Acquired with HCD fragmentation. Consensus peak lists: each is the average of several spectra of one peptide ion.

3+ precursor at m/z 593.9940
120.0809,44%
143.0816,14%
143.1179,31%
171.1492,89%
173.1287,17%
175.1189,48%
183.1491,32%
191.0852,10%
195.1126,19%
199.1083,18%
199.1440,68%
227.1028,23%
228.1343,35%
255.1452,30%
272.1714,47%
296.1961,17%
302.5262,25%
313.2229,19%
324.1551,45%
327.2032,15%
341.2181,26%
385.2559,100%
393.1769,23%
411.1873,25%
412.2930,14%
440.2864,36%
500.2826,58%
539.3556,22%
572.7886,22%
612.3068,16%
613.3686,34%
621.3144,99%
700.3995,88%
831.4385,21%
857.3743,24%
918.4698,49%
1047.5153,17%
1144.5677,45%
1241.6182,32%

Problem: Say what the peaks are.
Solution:
| m/z | ion |
|---|---|
| 171.1492 | a(2) |
| 175.1189 | y(1) |
| 195.1126 | PP internal |
| 199.1083 | PE-28 internal |
| 199.1440 | b(2) |
| 227.1028 | PE internal |
| 228.1343 | AVG internal |
| 255.1452 | y(2)-17 |
| 272.1714 | y(2) |
| 324.1551 | PPE internal |
| 327.2032 | VAVG internal |
| 341.2181 | AVGL internal |
| 385.2559 | y(3) |
| 411.1873 | PPES internal |
| 500.2826 | y(4) |
| 539.3556 | b(6) |
| 572.7886 | y(10)(2+) |
| 612.3068 | y(11)-18(2+) |
| 613.3686 | y(5) |
| 621.3144 | y(11)(2+) |
| 700.3995 | y(6) |
| 831.4385 | y(7) |
| 918.4698 | y(8) |
| 1047.5153 | y(9) |
| 1144.5677 | y(10) |
| 1241.6182 | y(11) |

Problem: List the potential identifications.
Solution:
1) VVAVGLPPESMSLDIPR (secure, 99%)

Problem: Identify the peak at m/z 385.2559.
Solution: It is y(3) at m/z 385.2559: the last 3 residues (IPR), charge 1+.

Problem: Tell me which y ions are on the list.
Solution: y1, y2, y3, y4, y5, y6, y7, y8, y9, y10 and y11.

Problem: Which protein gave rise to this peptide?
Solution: Alcohol dehydrogenase, propanol-preferring (adhP, P39451), residues 255 to 271.